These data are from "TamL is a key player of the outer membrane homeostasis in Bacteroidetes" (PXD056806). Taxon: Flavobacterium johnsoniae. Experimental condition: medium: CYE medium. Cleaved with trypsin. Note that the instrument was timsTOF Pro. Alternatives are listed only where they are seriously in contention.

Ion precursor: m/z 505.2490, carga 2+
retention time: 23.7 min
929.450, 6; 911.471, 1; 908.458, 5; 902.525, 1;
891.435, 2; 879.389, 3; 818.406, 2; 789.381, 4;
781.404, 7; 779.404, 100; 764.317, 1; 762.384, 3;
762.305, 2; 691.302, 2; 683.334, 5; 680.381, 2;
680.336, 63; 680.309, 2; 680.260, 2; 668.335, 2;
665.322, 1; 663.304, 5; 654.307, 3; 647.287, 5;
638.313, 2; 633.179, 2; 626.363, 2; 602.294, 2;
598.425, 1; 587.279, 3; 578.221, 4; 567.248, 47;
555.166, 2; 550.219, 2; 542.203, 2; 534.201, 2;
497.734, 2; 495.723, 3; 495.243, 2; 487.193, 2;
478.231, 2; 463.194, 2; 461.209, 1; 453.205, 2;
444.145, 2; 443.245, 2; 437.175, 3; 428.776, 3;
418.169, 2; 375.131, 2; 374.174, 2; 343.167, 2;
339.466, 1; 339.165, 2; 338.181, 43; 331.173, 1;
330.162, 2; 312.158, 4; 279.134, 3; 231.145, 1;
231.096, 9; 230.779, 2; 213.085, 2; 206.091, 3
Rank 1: TEVLNDYR
Confidence: confident
Modifications: none; Elemental formula: C43H68N12O16; Explained intensity: 72%; Backbone bonds with an ion: 6 of 7; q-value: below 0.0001; Residues the ladder does not order: Y7-R8
Matched peaks:
929.450, 6 (none); 911.471, 1 (none); 908.458, 5 (y7); 902.525, 1 (none);
891.435, 2 (y7-NH3); 879.389, 3 (none); 818.406, 2 (none); 789.381, 4 (none);
781.404, 7 (none); 779.404, 100 (y6); 764.317, 1 (none); 762.384, 3 (y6-NH3);
762.305, 2 (none); 691.302, 2 (none); 683.334, 5 (none); 680.381, 2 (none);
680.336, 63 (y5); 680.309, 2 (none); 680.260, 2 (none); 668.335, 2 (none);
665.322, 1 (none); 663.304, 5 (y5-NH3); 654.307, 3 (b6-H2O); 647.287, 5 (none);
638.313, 2 (none); 633.179, 2 (none); 626.363, 2 (none); 602.294, 2 (none);
598.425, 1 (none); 587.279, 3 (none); 578.221, 4 (none); 567.248, 47 (y4);
555.166, 2 (none); 550.219, 2 (y4-NH3); 542.203, 2 (none); 534.201, 2 (none);
497.734, 2 (none); 495.723, 3 (none); 495.243, 2 (none); 487.193, 2 (none);
478.231, 2 (none); 463.194, 2 (none); 461.209, 1 (none); 453.205, 2 (y3);
444.145, 2 (none); 443.245, 2 (b4); 437.175, 3 (none); 428.776, 3 (none);
418.169, 2 (none); 375.131, 2 (none); 374.174, 2 (none); 343.167, 2 (none);
339.466, 1 (none); 339.165, 2 (none); 338.181, 43 (y2); 331.173, 1 (none);
330.162, 2 (b3); 312.158, 4 (b3-H2O); 279.134, 3 (none); 231.145, 1 (none);
231.096, 9 (b2); 230.779, 2 (none); 213.085, 2 (b2-H2O); 206.091, 3 (none)